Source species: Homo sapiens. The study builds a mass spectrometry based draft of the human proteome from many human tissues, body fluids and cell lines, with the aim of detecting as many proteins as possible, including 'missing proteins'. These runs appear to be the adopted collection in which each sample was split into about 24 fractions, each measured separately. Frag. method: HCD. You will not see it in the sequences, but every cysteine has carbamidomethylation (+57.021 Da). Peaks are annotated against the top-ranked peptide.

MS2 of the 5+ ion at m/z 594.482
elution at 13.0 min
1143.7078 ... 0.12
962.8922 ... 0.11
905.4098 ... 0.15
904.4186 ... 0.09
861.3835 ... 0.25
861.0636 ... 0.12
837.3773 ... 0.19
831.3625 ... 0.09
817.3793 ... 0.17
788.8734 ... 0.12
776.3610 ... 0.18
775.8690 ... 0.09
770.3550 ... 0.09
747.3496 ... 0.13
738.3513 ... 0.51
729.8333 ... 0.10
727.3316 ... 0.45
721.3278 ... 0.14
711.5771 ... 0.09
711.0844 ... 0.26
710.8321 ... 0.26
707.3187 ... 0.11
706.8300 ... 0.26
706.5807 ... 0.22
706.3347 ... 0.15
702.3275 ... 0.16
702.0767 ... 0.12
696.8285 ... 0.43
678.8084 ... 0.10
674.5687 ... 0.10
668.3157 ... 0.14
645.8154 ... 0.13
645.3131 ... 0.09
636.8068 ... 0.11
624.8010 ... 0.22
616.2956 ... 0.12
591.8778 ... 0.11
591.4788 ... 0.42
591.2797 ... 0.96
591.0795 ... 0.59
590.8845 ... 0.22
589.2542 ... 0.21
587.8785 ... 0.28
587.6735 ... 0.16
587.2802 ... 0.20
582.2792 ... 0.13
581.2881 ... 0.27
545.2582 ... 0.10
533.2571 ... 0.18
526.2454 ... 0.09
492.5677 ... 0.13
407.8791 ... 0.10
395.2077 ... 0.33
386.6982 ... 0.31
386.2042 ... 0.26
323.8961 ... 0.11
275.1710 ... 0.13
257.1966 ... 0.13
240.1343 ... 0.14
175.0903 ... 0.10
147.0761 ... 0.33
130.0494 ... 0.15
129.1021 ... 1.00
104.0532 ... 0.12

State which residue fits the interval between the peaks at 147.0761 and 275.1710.
The residue matching the gap of 128.0949 is lysine (K), residue mass 128.0950.

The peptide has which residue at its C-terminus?
Q, glutamine.

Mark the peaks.
y1 +Q 147.0761
y2 +K 275.1710
y4 +EE 533.2571
y6++ +QK 395.2077
y10++ 645.3131
y12++ +GE 738.3513
y12+++ 492.5677
y13++ +T 788.8734
y13+++ 526.2454
y14++ +G 817.3793
y14+++ 545.2582
y23+++ 837.3773
y24+++ +A 861.0636
b2 +KK 257.1966
b2++ 129.1021
b11++ 581.2881
b12++ +S 624.8010
b13++ +S 668.3157
b14++ +G 696.8285
b15++ +T 747.3496
b16++ +G 775.8690
b18++ +EQ 904.4186
b21+++ +KED 727.3316
y1-NH3 130.0494
y3-H2O 386.2042
y6-NH3++ 386.6982
y10-NH3++ 636.8068
y12-NH3++ 729.8333
b12-NH3++ 616.2956
precursor-H2O^5 590.8845
precursor-NH3^5 591.0795
imm M 104.0532
precursor-NH3^5 M+1 591.2797
precursor-NH3^5 M+2 591.4788
y10++ M+1 645.8154

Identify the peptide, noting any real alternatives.
KKMASEREGSGSSGTGEQKEDQKEEKQ (high)